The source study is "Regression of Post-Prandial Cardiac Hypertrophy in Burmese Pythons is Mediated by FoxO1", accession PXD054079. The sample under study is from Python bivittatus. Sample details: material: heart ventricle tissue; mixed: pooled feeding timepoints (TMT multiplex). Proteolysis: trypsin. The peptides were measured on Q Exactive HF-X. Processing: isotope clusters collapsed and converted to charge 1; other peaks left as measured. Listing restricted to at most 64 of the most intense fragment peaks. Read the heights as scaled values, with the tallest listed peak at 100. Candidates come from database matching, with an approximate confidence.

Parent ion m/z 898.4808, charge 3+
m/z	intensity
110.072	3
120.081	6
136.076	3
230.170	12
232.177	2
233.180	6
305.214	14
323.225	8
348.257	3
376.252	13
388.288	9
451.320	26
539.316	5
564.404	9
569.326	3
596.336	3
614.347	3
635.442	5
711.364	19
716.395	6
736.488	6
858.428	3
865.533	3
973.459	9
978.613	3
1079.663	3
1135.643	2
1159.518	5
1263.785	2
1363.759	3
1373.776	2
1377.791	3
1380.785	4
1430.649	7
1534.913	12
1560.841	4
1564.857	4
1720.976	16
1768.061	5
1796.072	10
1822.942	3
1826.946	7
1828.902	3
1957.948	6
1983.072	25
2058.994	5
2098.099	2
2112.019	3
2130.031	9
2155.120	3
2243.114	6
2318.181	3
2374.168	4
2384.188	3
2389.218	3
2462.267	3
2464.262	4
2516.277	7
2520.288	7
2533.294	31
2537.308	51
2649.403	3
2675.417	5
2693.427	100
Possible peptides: {"[+304.2071]-AYGN[+0.9840]FDADRDALTLETAIK[+304.2071]": "99%"}
PTMs: a TMTpro tag on the N-terminus, deamidation on N4 and a TMTpro tag on K19; Explained intensity: 61%; Bond coverage: 15 of 18; Source protein: Annexin (ANXA2, A0A9F2WG30); Protein positions: 30-48; Taxon: Python bivittatus
Labelled peaks:
120.08  imm(F)
136.08  imm(Y)
305.21  tag ion
348.26  a1
376.25  b1
451.32  y1
539.32  b2
564.40  y2
596.34  b3
635.44  y3
711.36  b4
736.49  y4
858.43  b5
865.53  y5
973.46  b6
978.61  y6
1079.66  y7
1159.52  b8
1263.79  y9
1430.65  b10
1534.91  y11
1720.98  y13
1828.90  b14
1957.95  b15
1983.07  y15
2058.99  b16
2098.10  y16
2112.02  b17-H2O
2130.03  b17
2155.12  y17
2243.11  b18
2318.18  y18
2693.43  prec